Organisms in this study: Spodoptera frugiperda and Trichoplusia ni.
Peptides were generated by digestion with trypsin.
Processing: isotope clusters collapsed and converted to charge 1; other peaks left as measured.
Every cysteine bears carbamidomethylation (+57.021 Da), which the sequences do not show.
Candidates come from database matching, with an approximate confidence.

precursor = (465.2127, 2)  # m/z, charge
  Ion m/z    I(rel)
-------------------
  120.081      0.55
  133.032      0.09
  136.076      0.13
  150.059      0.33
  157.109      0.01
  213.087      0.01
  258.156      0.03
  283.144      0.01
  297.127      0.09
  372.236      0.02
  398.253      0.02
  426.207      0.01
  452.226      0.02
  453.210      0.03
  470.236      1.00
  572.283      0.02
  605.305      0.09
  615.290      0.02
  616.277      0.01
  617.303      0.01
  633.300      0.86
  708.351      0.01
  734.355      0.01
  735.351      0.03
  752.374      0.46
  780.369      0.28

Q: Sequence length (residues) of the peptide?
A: Length: 7 residues.

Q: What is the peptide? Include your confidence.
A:
- RTPDYFM (0.95)

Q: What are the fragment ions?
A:
* 150.059 = y1
* 297.127 = y2
* 258.156 = b2
* 470.236 = b4
* 633.300 = b5
* 780.369 = b6
* 452.226 = b4-H2O
* 453.210 = b4-NH3
* 615.290 = b5-H2O
* 616.277 = b5-NH3
* 605.305 = a5
* 752.374 = a6
* 213.087 = PD internal
* 120.081 = immonium F
* 136.076 = immonium Y

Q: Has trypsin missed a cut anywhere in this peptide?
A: 1, namely after R1.

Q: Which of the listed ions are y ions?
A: y1 and y2.

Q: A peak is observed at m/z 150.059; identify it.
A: The annotation at m/z 150.059 is y1, which stands for the last residue (M), charge 1+.

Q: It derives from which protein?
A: Serine/threonine-protein phosphatase (J9Z496, Spodoptera frugiperda), residues 303 to 309 (shared; other genes: 1).